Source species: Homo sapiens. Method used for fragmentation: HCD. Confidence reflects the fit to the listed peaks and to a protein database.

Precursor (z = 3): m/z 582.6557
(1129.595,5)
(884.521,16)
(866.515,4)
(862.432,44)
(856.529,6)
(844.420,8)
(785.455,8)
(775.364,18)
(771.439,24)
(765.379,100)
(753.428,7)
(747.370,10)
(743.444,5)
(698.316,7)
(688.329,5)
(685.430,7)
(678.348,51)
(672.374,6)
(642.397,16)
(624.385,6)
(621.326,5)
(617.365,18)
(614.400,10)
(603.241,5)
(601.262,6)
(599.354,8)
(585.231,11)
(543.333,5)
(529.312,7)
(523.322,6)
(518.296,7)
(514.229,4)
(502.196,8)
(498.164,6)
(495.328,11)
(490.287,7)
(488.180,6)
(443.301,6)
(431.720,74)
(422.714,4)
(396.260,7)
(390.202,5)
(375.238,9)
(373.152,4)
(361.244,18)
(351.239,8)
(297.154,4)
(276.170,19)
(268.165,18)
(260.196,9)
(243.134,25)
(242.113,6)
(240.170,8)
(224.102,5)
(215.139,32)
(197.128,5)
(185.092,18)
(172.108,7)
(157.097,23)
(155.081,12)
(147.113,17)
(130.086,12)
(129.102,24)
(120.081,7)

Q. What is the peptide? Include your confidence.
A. LEFKVPGIPSGMETLK (99%)

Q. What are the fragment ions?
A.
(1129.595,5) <y11>
(884.521,16) <b8>
(866.515,4) <b8-18>
(862.432,44) <y8>
(856.529,6) <a8>
(844.420,8) <y8-18>
(785.455,8) <?>
(775.364,18) <?>
(771.439,24) <b7>
(765.379,100) <y7>
(753.428,7) <b7-18>
(747.370,10) <y7-18>
(743.444,5) <a7>
(698.316,7) <?>
(688.329,5) <?>
(685.430,7) <?>
(678.348,51) <y6>
(672.374,6) <?>
(642.397,16) <?>
(624.385,6) <?>
(621.326,5) <y5>
(617.365,18) <b5>
(614.400,10) <?>
(603.241,5) <internal-PSGMET>
(601.262,6) <?>
(599.354,8) <b5-18>
(585.231,11) <?>
(543.333,5) <?>
(529.312,7) <?>
(523.322,6) <?>
(518.296,7) <b4>
(514.229,4) <?>
(502.196,8) <internal-PSGME>
(498.164,6) <?>
(495.328,11) <?>
(490.287,7) <y4>
(488.180,6) <?>
(443.301,6) <?>
(431.720,74) <y8(2+)>
(422.714,4) <y8-18(2+)>
(396.260,7) <?>
(390.202,5) <b3>
(375.238,9) <internal-FKV>
(373.152,4) <internal-PSGM>
(361.244,18) <y3>
(351.239,8) <?>
(297.154,4) <?>
(276.170,19) <internal-FK>
(268.165,18) <internal-PGI>
(260.196,9) <y2>
(243.134,25) <b2>
(242.113,6) <internal-PSG>
(240.170,8) <?>
(224.102,5) <internal-PSG-18>
(215.139,32) <a2>
(197.128,5) <internal-VP>
(185.092,18) <internal-PS>
(172.108,7) <?>
(157.097,23) <internal-PS-28>
(155.081,12) <internal-PG>
(147.113,17) <y1>
(130.086,12) <y1-17>
(129.102,24) <y1-18>
(120.081,7) <immonium F>

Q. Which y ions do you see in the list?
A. y1, y2, y3, y4, y5, y6, y7, y8 and y11.